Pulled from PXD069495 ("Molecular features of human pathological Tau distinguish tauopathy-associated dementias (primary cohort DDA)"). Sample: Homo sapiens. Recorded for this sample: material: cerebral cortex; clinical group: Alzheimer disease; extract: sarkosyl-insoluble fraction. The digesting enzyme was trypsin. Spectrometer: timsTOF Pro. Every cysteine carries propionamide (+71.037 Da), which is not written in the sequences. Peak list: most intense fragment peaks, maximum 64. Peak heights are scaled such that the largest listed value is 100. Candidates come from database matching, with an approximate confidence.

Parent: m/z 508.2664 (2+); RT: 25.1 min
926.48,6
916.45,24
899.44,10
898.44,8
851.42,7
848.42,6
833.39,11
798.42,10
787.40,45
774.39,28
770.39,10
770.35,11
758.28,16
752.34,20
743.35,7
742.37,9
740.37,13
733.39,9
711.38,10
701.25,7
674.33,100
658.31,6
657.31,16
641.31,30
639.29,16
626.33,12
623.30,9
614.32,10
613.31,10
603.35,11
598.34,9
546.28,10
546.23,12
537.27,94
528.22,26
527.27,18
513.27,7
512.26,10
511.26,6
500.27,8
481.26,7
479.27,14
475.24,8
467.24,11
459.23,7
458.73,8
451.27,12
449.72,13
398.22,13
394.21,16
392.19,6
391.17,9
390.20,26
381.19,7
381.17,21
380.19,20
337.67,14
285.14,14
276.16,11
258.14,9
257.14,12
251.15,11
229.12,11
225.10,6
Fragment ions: [(276.16, "y2"), (390.20, "y3"), (537.27, "y4"), (674.33, "y5"), (337.67, "y5++"), (787.40, "y6"), (394.21, "y6++"), (916.45, "y7"), (458.73, "y7++"), (229.12, "b2"), (479.27, "b4"), (626.33, "b5"), (740.37, "b6"), (258.14, "y2-H2O"), (657.31, "y5-NH3"), (770.39, "y6-NH3"), (898.44, "y7-H2O"), (449.72, "y7-H2O++"), (598.34, "a5"), (251.15, "int. IH"), (380.19, "int. EIH"), (398.22, "int. IHF"), (528.22, "int. HFNE")]
Possible identities:
* VEIHFNEK	0.99
Monoisotopic mass: 1014.5134 Da | Intensity explained: 54% | Bond coverage: 6 of 7 | Protein: Unconventional myosin-VI (MYO6, Q9UM54) | Protein positions: 210-217 | Neutral mass: 1014.518 Da | Cleavage: one end was not made by the enzyme | Order taken from the database: E7-K8